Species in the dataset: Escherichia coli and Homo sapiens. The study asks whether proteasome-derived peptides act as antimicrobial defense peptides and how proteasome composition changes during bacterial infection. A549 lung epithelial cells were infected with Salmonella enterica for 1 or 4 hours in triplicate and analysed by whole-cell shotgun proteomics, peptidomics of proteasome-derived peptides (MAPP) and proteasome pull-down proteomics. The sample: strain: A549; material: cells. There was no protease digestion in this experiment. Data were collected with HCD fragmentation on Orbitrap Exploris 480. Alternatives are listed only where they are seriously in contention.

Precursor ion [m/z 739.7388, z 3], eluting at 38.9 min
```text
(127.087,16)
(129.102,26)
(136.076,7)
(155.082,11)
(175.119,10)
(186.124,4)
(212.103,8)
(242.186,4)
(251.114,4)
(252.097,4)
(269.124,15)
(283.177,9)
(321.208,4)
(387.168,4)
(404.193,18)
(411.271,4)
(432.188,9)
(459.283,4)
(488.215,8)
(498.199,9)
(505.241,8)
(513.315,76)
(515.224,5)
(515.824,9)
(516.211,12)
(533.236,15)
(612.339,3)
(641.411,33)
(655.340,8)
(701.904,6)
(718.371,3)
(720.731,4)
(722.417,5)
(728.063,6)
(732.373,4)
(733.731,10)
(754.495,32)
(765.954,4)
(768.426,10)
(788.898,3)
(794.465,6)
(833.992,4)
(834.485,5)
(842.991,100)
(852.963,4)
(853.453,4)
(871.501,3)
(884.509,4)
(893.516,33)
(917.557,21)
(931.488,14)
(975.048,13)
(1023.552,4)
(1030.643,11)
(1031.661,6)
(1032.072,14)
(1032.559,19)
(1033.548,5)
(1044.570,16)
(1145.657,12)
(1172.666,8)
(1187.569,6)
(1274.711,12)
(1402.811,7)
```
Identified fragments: 842.991 y14++ | 513.315 y4 | 641.411 y5 | 893.516 y15++ | 754.495 y6 | 917.557 y7 | 404.193 a4 | 127.087 a2 | 269.124 b3 | 533.236 b5 | 1032.072 y17++ | 975.048 y16++ | 516.211 b5-NH3 | 1274.711 y10 | 1030.643 y8 | 155.082 b2 | 175.119 y1 | 733.731 precursor-H2O+++ | 515.824 y8++ | 283.177 int(PGK) | 432.188 b4 | 212.103 int(PN) | 505.241 a5 | 655.340 int(PGKKED) | 1402.811 y11 | 136.076 Imm-Y | 794.465 y13++ | 1187.569 b11 | 701.904 y11++ | 834.485 y14-NH3++ | 515.224 b5-H2O | 242.186 int(LK) | 186.124 int(GK) | 720.731 y18+++ | 765.954 y12++ | 252.097 b3-NH3 | 884.509 y15-H2O++ | 833.992 y14-H2O++ | 321.208 y5++ | 1023.552 y17-NH3++ | 251.114 b3-H2O | 459.283 y7++ | 411.271 int(PGKK) | 788.898 b14++
Candidate peptides:
#1 GPNYTPGKKEDLYLKPIQR (almost certain, 99%)
Modifications: none; Error: -0.4 ppm; Intensity explained: 78%; Species: Homo sapiens; Observed mass: 2216.195 Da